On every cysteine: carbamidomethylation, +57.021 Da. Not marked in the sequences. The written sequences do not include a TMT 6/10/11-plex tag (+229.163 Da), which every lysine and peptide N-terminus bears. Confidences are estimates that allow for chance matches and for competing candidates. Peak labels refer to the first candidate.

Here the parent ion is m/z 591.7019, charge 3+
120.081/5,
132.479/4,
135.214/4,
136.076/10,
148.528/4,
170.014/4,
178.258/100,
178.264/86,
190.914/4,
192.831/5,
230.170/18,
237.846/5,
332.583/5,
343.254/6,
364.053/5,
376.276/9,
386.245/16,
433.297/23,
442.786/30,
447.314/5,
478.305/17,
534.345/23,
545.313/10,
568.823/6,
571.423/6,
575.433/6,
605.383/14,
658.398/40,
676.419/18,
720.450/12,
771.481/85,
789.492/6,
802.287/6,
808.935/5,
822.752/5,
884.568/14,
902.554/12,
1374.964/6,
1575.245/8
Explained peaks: 376.276 [y1]; 433.297 [y2]; 534.345 [y3]; 605.383 [y4]; 676.419 [y5]; 545.313 [b3]; 658.398 [b4]; 771.481 [b5]; 884.568 [b6]; 230.170 [tag ion]
Plausible peptides:
1. SLDLLLAAAAATGK, 99%
Modifications: only the fixed ones | Precursor error: +1.4 ppm | Bonds covered: 9 of 13 | Organism: Cricetulus griseus | Neutral mass: 1772.084 Da

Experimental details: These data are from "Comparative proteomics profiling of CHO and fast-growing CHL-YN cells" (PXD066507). The sample was taken from Cricetulus griseus. Sample conditions: tmt channels: CHO-K1-IgG cells, CHL-YN-IgG cells, lung tissue (triplicates); fraction: 23. enzyme=trypsin. The instrument was Orbitrap Fusion Lumos, and the fragmentation method was HCD.